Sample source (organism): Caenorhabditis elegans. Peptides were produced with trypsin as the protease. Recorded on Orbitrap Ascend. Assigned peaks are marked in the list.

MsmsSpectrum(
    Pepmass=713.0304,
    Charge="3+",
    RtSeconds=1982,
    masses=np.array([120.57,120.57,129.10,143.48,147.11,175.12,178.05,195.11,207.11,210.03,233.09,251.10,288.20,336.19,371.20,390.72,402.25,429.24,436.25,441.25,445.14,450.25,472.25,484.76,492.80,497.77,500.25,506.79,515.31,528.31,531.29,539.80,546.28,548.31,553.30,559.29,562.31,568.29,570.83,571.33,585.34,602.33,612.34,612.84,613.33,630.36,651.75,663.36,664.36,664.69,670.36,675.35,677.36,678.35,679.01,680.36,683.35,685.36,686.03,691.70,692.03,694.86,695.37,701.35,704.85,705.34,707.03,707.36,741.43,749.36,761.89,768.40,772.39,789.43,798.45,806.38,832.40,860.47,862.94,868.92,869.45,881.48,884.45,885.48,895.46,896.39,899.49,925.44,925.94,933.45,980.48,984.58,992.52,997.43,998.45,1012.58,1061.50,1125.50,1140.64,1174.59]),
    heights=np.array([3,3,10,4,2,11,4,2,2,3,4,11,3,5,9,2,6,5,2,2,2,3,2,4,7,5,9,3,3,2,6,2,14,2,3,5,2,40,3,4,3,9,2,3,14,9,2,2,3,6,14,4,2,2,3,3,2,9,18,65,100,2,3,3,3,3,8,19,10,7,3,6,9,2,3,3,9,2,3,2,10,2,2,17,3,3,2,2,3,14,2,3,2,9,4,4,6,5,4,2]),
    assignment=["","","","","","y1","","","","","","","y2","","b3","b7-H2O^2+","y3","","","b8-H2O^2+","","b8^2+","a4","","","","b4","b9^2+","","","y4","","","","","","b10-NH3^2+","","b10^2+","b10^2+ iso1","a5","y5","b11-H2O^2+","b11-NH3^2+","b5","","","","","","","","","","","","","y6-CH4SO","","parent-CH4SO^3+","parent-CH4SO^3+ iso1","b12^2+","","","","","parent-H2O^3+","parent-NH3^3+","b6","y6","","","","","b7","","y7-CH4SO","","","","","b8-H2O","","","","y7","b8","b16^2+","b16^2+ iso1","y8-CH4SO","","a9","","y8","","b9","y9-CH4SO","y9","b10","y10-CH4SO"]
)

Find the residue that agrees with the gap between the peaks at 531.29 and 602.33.
With a residue mass of 71.04, alanine (A) matches the gap of 71.04.

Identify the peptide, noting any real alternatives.
RVDELKGTLQTM(ox)M(ox)AENIR
Confidence in the match: 0.99

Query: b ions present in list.
b3, b4, b5, b6, b7, b8, b9, b10, b12 and b16.

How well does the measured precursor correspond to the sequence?
That is an error of +1.2 ppm, since the calculated m/z is 713.0295.

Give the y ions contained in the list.
y1, y2, y3, y4, y5, y6, y7, y8 and y9.